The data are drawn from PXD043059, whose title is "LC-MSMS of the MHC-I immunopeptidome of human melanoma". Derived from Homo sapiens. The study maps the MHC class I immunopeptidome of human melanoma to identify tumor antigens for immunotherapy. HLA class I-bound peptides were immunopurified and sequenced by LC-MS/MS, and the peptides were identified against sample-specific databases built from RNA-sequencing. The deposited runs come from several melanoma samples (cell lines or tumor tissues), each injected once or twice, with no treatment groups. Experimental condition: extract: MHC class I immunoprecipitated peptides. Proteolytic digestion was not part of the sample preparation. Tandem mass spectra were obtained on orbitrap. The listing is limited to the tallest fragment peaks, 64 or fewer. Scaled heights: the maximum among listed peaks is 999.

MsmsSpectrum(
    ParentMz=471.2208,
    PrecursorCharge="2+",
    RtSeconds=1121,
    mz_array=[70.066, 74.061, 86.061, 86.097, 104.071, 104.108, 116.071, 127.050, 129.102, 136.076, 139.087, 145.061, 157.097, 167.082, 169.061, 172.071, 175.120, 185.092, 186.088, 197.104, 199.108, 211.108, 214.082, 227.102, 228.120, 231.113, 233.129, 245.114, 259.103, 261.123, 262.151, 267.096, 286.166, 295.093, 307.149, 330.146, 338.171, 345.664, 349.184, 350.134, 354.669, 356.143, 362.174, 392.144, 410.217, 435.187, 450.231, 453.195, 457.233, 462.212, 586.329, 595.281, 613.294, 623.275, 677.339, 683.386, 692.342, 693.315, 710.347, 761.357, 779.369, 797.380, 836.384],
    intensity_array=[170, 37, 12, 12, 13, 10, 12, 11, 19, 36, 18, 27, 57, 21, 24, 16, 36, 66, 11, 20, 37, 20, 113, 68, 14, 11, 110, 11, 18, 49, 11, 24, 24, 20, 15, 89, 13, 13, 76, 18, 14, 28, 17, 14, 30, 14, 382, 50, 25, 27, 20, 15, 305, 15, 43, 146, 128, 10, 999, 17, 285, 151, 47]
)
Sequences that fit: {"GSSPYTSSR": "99%"}
Mods: none
Molecular formula: C38H60N12O16
Precursor error: +2.1 ppm
Matched intensity: 76%
Bonds covered: 7 of 8
Taxon: Homo sapiens
Precursor neutral mass: 940.427 Da
Labelled peaks: 710.347 (y6); 450.231 (y4); 613.294 (y5); 779.369 (y7-H2O); 70.066 (immonium P); 797.380 (y7); 692.342 (y6-H2O); 214.082 (b3-H2O); 233.129 (internal-PY-CO); 349.184 (y3); 185.092 (internal-SP); 157.097 (internal-SP-CO); 261.123 (internal-PY); 74.061 (immonium T); 136.076 (immonium Y); 175.120 (y1); 145.061 (b2); 462.212 (precursor-H2O++); 167.082 (internal-SP-H2O); 362.174 (internal-PYT); 595.281 (y5-H2O); 307.149 (y5++); 435.187 (internal-SSPY); 262.151 (y2); 127.050 (b2-H2O); 693.315 (y6-NH3)